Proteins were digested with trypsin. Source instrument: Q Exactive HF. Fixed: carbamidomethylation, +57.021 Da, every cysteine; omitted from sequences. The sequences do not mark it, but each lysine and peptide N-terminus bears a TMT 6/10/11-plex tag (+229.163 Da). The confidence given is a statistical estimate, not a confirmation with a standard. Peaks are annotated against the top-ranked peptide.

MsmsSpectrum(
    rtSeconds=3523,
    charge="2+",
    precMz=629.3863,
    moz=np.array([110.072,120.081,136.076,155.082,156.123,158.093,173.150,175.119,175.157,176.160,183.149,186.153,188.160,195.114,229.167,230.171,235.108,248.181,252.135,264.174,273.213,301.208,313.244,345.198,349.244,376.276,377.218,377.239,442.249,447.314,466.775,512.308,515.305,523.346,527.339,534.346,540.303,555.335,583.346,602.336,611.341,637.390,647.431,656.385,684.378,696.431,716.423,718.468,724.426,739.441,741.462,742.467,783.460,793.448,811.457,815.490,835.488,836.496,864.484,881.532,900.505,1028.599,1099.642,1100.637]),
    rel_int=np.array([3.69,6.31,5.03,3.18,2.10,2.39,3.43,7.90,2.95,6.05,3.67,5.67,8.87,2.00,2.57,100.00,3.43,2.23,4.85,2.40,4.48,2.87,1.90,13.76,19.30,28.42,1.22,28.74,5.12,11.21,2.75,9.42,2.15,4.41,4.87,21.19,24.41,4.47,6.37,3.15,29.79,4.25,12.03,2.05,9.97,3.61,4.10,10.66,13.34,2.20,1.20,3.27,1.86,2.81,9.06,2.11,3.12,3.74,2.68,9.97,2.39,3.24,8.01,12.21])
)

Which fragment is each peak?
mz,ion
120.081,imm(F)
136.076,imm(Y)
230.171,cleaved tag
235.108,internal-YA
349.244,a1
376.276,y1
377.239,b1
447.314,y2
512.308,a2
534.346,y3
540.303,b2
583.346,a3
611.341,b3
647.431,y4
696.431,a4
718.468,y5
724.426,b4
783.460,a5
793.448,b5-H2O
811.457,b5
864.484,b6-H2O
881.532,y6

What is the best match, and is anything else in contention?
FYALSAK
Assignment confidence: 99%

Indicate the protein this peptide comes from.
Calreticulin (Calr, P14211), residues 74 to 80.